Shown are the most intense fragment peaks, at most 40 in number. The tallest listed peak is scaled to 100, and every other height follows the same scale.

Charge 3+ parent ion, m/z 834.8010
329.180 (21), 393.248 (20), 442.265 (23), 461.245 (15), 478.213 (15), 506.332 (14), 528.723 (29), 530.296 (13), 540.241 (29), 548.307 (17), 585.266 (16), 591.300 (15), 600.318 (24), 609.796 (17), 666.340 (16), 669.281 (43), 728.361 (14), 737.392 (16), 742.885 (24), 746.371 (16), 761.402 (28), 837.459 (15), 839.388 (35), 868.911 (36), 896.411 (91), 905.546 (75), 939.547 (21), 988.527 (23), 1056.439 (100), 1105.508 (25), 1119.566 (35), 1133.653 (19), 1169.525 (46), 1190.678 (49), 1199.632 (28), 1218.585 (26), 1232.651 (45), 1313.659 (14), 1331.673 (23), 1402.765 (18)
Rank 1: IEVIKDQIMELGDIGQTIIFVK (prob. 90%)
Mods: none
Elemental formula: C114H192N26O34S
Precursor error: -0.1 ppm
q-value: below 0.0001
Measured neutral mass: 2501.381 Da
Peak identities: 393.248 [y3]; 506.332 [y4]; 905.546 [y8]; 1133.653 [y10]; 1190.678 [y11]; 939.547 [b8]; 1199.632 [b10]; 600.318 [b10^2]; 742.885 [b13^2]
Probably co-isolated: LSFTVSEPEDLLLC(+57.02)GGLESYDR, 3+, precursor 834.07. Ions: 540.241 [y4]; 548.307 [b5]; 669.281 [y5]; 839.388 [y7]; 896.411 [y8]; 1056.439 [y9]; 1105.508 [b10]; 1169.525 [y10]; 1218.585 [b11]; 1331.673 [b12]

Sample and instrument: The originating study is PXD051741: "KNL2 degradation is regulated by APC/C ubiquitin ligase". Sample: Arabidopsis thaliana. Conditions of this sample: extract: IgG bead affinity purification, in-gel tryptic digest. Protease for the digest: trypsin. These spectra were measured on maXis.